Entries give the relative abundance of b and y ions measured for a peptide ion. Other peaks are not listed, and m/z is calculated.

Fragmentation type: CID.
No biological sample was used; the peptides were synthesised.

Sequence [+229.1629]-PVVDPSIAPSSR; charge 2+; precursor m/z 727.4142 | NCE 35
426.291	50	b2
446.236	20	y4
517.273	20	y5
525.360	50	b3
640.387	989	b4
814.442	999	y8
929.469	30	y9
937.556	20	b7
1008.593	50	b8
1028.537	20	y10
1279.710	10	b11

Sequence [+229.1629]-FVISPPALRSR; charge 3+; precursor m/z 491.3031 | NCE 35
175.119	131	y1
262.151	49	y2
266.172	33	y4++
301.690	33	y5++
350.217	197	y6++
377.239	279	b1
398.743	999	y7++
418.252	49	y3
442.259	328	y8++
476.307	753	b2
498.801	65	y9++
531.336	65	y4
548.335	393	y10++
589.391	459	b3
602.373	213	y5
605.879	180	b9++
649.395	393	b10++
676.423	852	b4
699.426	344	y6
796.479	115	y7
883.511	49	y8
941.566	33	b7

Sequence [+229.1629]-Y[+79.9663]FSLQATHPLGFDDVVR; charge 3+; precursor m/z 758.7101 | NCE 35
373.256	130	y3
375.693	20	y6++
404.203	10	y7++
473.200	90	b1
488.283	140	y4
509.272	80	y9++
577.801	80	y10++
603.310	40	y5
620.268	340	b2
628.325	120	y11++
629.297	260	b8++
663.844	80	y12++
707.300	60	b3
727.873	160	y13++
734.365	140	b10++
750.378	250	y6
784.415	20	y14++
807.400	230	y7
820.384	70	b4
827.931	20	y15++
836.410	30	b12++
893.924	170	b13++
901.465	30	y16++
920.484	80	y8
948.443	130	b5
951.437	270	b14++
1000.971	60	b15++
1017.536	999	y9
1019.480	290	b6
1050.506	120	b16++
1120.528	40	b7
1154.595	50	y10
1255.643	20	y11
1257.587	30	b8
1326.680	10	y12

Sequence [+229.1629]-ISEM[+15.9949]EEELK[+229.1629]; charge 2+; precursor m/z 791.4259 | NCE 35
343.254	649	b1
376.276	729	y1
430.286	220	b2
489.360	999	y2
512.265	10	y6++
559.329	749	b3
618.402	619	y3
620.302	10	y8++
706.364	190	b4
747.445	709	y4
835.407	310	b5
876.488	320	y5
964.449	350	b6
1023.523	430	y6
1093.492	669	b7
1152.566	120	y7
1206.576	519	b8
1239.598	949	y8

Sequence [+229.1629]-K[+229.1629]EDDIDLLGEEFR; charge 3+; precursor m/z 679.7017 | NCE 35
294.218	20	b1++
322.187	230	y2
358.739	60	b2++
416.252	370	b3++
432.235	10	y7++
451.230	70	y3
473.766	789	b4++
489.748	70	y8++
530.308	80	b5++
546.290	40	y9++
580.273	40	y4
587.821	999	b6++
603.804	50	y10++
637.294	190	y5
644.363	400	b7++
661.317	200	y11++
700.906	160	b8++
716.471	30	b2
725.838	20	y12++
729.416	80	b9++
750.378	110	y6
793.938	150	b10++
831.498	40	b3
858.459	480	b11++
863.462	270	y7
931.993	80	b12++
946.525	20	b4
978.489	60	y8
1091.573	140	y9
1174.636	10	b6
1206.600	80	y10
1321.627	10	y11

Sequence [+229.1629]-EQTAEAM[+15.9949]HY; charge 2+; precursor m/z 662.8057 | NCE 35
319.140	390	y2
359.213	40	b1
466.175	60	y3
487.271	30	b2
537.213	200	y4
572.269	999	b8++
588.319	100	b3
737.292	30	y6
788.399	360	b5
838.340	20	y7
859.436	350	b6
966.399	20	y8
1006.471	839	b7
1143.530	10	b8

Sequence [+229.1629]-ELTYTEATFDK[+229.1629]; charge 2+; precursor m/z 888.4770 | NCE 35
359.213	370	b1
376.276	999	y1
472.297	340	b2
491.303	160	y2
573.345	370	b3
638.371	240	y3
709.374	20	y10++
736.408	300	b4
739.419	320	y4
810.456	659	y5
837.456	230	b5
939.498	260	y6
966.498	440	b6
1037.535	310	b7
1040.546	509	y7
1138.583	190	b8
1203.609	390	y8
1285.651	50	b9
1304.657	400	y9
1400.678	929	b10
1417.741	290	y10

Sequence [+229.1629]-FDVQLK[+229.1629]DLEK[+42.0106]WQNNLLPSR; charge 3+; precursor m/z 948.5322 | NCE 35
359.204	260	y3
377.239	80	b1
471.262	10	y8++
472.288	110	y4
492.266	430	b2
585.372	70	y5
591.334	80	b3
595.371	170	b6++
652.884	999	b7++
699.415	100	y6
709.426	200	b8++
713.875	30	y11++
719.393	170	b4
770.418	10	y12++
773.948	549	b9++
813.458	260	y7
827.931	30	y13++
832.477	120	b5
859.000	500	b10++
952.040	70	b11++
1006.560	80	y14++
1016.069	200	b12++
1063.102	130	y15++
1073.091	170	b13++
1127.596	430	y9
1130.112	300	b14++
1176.666	819	y17++
1186.654	400	b15++
1189.734	50	b6
1234.179	160	y18++
1243.196	490	b16++
1297.701	300	y10
1304.761	90	b7
1335.239	190	b18++
1417.846	30	b8
1426.744	100	y11
1539.828	380	y12
1546.888	70	b9
1654.855	80	y13
1716.994	40	b10
1903.073	10	b11